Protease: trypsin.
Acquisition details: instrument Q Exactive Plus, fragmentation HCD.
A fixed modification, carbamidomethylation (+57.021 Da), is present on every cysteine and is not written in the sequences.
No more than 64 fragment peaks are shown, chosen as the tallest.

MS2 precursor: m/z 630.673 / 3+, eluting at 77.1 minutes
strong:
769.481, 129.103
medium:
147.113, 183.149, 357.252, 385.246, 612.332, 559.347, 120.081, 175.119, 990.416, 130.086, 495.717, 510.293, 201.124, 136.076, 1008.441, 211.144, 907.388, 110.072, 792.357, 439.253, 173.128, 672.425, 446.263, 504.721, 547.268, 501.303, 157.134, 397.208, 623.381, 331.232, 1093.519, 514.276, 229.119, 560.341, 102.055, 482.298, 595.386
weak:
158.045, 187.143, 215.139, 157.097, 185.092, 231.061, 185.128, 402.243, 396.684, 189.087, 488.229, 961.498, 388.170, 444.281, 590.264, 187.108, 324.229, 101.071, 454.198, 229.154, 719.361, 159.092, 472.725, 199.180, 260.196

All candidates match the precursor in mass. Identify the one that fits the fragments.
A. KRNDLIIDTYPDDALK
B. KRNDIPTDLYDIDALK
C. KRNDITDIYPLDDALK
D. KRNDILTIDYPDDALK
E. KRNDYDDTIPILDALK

It is E, KRNDYDDTIPILDALK. The b and y ion matches total 5 for A, 6 for B, 5 for C, 5 for D and 15 for E.

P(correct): 0.99
Fragment matches: 769.481: y7, 129.103: y1-H2O, 147.113: y1, 183.149: internal IP-CO, 385.246: y7++, 559.347: y5, 990.416: b8-H2O, 130.086: y1-NH3, 495.717: b8-H2O++, 510.293: internal PILDA, 201.124: internal LD-CO, 136.076: imm(Y), 1008.441: b8, 211.144: internal IP, 907.388: b7, 792.357: b6, 439.253: internal PILD, 672.425: y6, 446.263: y4, 504.721: b8++, 157.134: internal AL-CO, 331.232: y3, 514.276: b4, 229.119: internal LD, 187.143: internal TI-CO, 215.139: internal TI, 231.061: internal DD, 185.128: internal AL, 396.684: b6++, 388.170: b6-NH3++, 324.229: internal IPI, 454.198: b7++, 260.196: y2